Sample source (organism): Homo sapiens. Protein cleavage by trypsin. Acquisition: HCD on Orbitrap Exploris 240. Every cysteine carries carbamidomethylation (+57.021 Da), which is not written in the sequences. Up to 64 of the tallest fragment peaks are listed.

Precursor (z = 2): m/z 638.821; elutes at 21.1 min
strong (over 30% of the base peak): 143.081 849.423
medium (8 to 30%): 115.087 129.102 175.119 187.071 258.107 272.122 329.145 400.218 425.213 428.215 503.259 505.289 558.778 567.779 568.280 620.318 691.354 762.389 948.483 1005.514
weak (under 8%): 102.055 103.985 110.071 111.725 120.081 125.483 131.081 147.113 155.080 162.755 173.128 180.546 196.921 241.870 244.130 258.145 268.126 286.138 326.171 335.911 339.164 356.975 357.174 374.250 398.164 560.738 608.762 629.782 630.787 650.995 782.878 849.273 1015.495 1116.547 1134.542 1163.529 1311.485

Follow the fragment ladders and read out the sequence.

Precursor m/z = 638.821, charge = 2+, neutral mass = 1275.627 Da.

Start at 19.018 (water plus a proton) and follow the y series from the C-terminus:
y1 175.119: +156.101 = R
y3 374.250: +199.131 = a gap that could be A + K
y4 505.289: +131.039 = M
y5 620.318: +115.029 = D
y6 691.354: +71.036 = A
y7 762.389: +71.035 = A
y8 849.423: +87.034 = S
y9 948.483: +99.060 = V
y10 1005.514: +57.031 = G
y11 1134.542: +129.028 = E
Last y -> MH+ (whole peptide): 142.09 = a mass that would fit A + A

Stepping through the b ions from the N-terminus, beginning from a proton (1.007):
b2 143.081: +142.074 = a mass that would fit A + A
b3 272.122: +129.041 = E
b4 329.145: +57.023 = G
b5 428.215: +99.070 = V

Reading, N- to C-terminus: [gap 142.074]EGVSAADM[gap 199.131]R (unresolved stretches are given as masses).

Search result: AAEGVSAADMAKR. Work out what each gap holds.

142.074 = AA (calculated 142.074)
199.131 = AK (calculated 199.132)
Whole peptide: calculated 1275.624 Da, measured 1275.627.

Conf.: secure, 99%
What each peak is: immonium E (102.055) | a2 (115.087) | b2 (143.081) | y1 (175.119) | internal-EG (187.071) | a3 (244.130) | internal-AEG (258.107) | internal-VSA (258.145) | internal-EGV-H2O (268.126) | b3 (272.122) | internal-EGV (286.138) | b4 (329.145) | internal-AEGV (357.174) | y3 (374.250) | a5 (400.218) | y8++ (425.213) | b5 (428.215) | y10++ (503.259) | y4 (505.289) | y11-H2O++ (558.778) | y11++ (567.779) | y11++ 13C (568.280) | y5 (620.318) | y6 (691.354) | y7 (762.389) | y8 (849.423) | y9 (948.483) | y10 (1005.514) | y11-H2O (1116.547) | y11 (1134.542)